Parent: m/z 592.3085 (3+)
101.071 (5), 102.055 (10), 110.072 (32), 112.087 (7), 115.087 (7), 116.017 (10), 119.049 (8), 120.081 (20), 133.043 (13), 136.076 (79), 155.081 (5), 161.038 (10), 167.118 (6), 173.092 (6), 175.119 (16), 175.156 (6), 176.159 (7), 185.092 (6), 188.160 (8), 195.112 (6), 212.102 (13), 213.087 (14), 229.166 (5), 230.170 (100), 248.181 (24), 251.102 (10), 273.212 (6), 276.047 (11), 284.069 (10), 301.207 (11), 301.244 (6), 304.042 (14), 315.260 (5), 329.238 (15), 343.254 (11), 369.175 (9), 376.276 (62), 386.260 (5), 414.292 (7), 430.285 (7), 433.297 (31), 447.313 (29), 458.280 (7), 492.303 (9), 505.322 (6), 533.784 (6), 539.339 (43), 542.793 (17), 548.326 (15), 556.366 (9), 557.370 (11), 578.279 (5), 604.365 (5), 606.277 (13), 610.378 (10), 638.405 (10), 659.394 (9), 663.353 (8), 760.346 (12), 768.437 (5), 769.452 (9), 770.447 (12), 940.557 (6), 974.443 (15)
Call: [TMT6plex]-AC[Carbamidomethyl]EP[Oxidation]GVDYVYK[TMT6plex]
Conf.: doubtful, 30%
Measured neutral mass: 1773.904 Da
Explained peaks: {"imm. E": 102.055, "imm. C(cam)": 133.043, "imm. Y": 136.076, "intact tag": 230.170, "a1": 273.212, "b1": 301.207, "y1": 376.276, "y2": 539.339, "y3": 638.405, "b5": 760.346, "b7": 974.443}

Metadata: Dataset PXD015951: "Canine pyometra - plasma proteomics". Species of origin: Canis lupus familiaris. Plasma proteome profiles of dogs with pyometra, a uterine inflammatory disease from secondary bacterial infection, were compared with clinically healthy dogs. Six healthy and six affected bitches were analysed with TMT sixplex labelling, with a pooled internal standard in each set. Protease: trypsin. Instrument for these spectra: Q Exactive Plus.